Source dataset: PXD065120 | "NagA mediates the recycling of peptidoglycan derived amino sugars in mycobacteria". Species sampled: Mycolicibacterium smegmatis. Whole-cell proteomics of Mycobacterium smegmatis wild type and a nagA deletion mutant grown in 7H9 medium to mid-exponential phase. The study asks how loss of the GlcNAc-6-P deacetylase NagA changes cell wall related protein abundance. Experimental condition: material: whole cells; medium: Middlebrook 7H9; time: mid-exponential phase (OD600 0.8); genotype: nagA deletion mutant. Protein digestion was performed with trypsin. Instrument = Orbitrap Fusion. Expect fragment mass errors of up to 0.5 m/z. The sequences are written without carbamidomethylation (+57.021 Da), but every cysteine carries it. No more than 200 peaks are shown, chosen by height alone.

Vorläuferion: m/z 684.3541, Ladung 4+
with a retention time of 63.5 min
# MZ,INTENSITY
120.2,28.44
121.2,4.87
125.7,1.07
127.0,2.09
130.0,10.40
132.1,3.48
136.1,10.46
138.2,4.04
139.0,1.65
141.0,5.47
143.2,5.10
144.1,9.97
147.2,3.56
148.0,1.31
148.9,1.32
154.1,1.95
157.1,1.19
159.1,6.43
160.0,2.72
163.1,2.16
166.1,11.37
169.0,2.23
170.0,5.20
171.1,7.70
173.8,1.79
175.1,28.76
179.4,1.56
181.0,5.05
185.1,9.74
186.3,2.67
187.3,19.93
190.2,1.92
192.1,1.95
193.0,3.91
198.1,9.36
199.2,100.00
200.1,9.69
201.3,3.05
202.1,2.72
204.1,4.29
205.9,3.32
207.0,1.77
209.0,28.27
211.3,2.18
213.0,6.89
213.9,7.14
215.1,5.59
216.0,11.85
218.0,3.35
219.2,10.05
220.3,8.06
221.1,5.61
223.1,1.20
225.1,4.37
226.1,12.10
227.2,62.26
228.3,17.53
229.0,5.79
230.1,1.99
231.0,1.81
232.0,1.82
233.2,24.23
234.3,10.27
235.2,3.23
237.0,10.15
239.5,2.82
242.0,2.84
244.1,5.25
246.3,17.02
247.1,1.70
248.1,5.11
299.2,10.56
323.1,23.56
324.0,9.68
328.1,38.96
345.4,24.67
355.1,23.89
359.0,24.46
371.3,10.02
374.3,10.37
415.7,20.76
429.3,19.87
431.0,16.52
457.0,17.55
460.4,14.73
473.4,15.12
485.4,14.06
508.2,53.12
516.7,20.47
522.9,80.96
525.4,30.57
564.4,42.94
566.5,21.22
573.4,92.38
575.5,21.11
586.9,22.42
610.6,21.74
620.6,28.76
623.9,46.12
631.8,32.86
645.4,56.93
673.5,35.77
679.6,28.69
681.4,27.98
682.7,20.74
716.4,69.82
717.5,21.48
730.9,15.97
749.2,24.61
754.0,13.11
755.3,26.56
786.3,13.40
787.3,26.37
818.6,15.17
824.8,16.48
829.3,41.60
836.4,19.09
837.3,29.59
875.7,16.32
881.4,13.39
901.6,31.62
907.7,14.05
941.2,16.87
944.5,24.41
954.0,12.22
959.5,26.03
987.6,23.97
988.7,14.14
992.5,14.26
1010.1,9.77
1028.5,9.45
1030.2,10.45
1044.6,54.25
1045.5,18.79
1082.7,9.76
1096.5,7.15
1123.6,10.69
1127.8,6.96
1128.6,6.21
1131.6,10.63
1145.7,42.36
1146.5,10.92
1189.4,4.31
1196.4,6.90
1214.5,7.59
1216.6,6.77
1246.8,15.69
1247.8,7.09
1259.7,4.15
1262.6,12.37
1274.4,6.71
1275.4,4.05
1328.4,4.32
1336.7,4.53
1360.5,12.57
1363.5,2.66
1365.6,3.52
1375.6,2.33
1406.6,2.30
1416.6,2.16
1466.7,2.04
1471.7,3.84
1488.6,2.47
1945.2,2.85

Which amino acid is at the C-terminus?
Arginine, R.

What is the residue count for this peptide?
The peptide has 25 residues.

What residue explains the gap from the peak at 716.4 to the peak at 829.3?
Delta = 112.9; match: leucine or isoleucine (L/I) (residue mass 113.1).

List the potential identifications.
LLFVHAHPDDETLTTGGTIAHYVAR, confident, 99%

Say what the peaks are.
175.1 is y(1)+ | 246.3 is y(2)+ | 345.4 is y(3)+ | 508.2 is y(4)+ | 645.4 is y(5)+ | 716.4 is y(6)+ | 359.0 is y(6)++ | 829.3 is y(7)+ | 987.6 is y(9)+ | 1044.6 is y(10)+ | 522.9 is y(10)++ | 1145.7 is y(11)+ | 623.9 is y(12)++ | 730.9 is y(14)++ | 1131.6 is y(21)++ | 227.2 is b(2)+ | 374.3 is b(3)+ | 473.4 is b(4)+ | 681.4 is b(6)+ | 818.6 is b(7)+ | 1375.6 is b(12)+ | 1488.6 is b(13)+ | 564.4 is b(15)+++ | 1010.1 is b(19)++ | 901.6 is y(17)-H2O++ | 944.5 is b(18)-H2O++ | 199.2 is a(2)+ | 573.4 is b(10)++ or y(11)++ | 120.2 is Imm-F | 136.1 is Imm-Y | 717.5 is y(6)+ iso1 | 988.7 is y(9)+ iso1 | 1146.5 is y(11)+ iso1